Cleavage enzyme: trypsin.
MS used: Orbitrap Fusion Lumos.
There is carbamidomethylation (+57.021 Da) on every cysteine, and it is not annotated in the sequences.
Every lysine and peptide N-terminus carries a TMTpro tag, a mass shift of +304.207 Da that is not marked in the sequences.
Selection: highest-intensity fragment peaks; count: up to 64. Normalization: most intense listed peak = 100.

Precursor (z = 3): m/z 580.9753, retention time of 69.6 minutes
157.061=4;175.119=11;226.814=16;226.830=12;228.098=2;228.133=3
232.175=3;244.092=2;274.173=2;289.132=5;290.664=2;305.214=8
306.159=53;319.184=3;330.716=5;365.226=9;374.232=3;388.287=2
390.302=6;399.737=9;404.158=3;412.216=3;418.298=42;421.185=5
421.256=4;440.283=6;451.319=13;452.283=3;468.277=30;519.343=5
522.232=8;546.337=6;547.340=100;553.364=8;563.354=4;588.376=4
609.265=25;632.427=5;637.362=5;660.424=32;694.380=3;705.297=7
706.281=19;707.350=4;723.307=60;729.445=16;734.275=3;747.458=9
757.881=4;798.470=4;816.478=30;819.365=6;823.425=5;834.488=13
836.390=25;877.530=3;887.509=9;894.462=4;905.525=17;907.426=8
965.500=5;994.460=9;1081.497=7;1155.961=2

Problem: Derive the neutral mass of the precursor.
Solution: Using (m/z − 1.00728) × 3, the mass is 1739.904 Da.

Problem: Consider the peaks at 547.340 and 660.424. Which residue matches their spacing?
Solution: A residue mass of 113.084, that of leucine or isoleucine (L/I), matches the observed gap of 113.084.

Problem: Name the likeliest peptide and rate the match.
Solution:
1) IEISSALNSTDMR | 0.99

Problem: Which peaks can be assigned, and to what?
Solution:
- 175.119: y1
- 228.133: LN internal
- 289.132: y2-NH3
- 305.214: whole tag
- 306.159: y2
- 390.302: a1
- 404.158: y3-NH3
- 418.298: b1
- 421.185: y3
- 519.343: a2
- 522.232: y4
- 547.340: b2
- 609.265: y5
- 632.427: a3
- 660.424: b3
- 705.297: y6-H2O
- 706.281: y6-NH3
- 723.307: y6
- 729.445: b4-H2O
- 747.458: b4
- 816.478: b5-H2O
- 819.365: y7-NH3
- 834.488: b5
- 836.390: y7
- 877.530: a6
- 887.509: b6-H2O
- 905.525: b6
- 907.426: y8
- 994.460: y9
- 1081.497: y10

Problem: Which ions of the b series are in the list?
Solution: b1, b2, b3, b4, b5 and b6.

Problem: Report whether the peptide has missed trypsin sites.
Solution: No site was missed.